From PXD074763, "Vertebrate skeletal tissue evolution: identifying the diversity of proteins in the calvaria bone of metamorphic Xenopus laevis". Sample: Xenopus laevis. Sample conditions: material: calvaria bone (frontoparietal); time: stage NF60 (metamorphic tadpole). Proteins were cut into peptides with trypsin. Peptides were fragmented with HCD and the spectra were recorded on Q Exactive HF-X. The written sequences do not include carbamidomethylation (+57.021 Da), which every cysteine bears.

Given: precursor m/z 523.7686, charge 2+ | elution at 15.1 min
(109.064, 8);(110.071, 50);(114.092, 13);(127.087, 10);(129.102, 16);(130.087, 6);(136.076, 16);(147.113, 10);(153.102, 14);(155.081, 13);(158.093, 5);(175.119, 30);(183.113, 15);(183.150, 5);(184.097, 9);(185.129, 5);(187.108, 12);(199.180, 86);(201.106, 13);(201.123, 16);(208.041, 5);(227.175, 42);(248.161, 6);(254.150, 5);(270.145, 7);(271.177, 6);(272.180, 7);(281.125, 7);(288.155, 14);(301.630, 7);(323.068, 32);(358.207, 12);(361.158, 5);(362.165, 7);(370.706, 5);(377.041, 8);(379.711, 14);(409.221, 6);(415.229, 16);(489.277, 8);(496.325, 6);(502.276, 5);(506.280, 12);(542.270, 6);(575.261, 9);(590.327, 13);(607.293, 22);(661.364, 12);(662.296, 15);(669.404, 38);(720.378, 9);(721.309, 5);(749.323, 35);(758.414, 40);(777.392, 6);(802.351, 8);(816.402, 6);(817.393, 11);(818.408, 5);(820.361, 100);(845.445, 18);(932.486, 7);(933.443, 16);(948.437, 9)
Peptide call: LLASSCGPNK
Estimated probability: 99%
Next best: nothing close
PTMs: only the fixed ones
Formula: C43H75N13O15S
Calculated mass: 1045.5226 Da
Precursor mass error: +0.0 ppm
Intensity explained: 38%
Bond coverage: 8 of 9
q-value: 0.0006
Neutral mass: 1045.523 Da
Order not fixed by the main ion series: P8-N9
Assignments: y1 (147.113), y3 (358.207), y4 (415.229), y5 (575.261), y6 (662.296), y7 (749.323), y8 (820.361), y9 (933.443), b2 (227.175), y1-H2O (129.102), y1-NH3 (130.087), y8-H2O (802.351), a2 (199.180)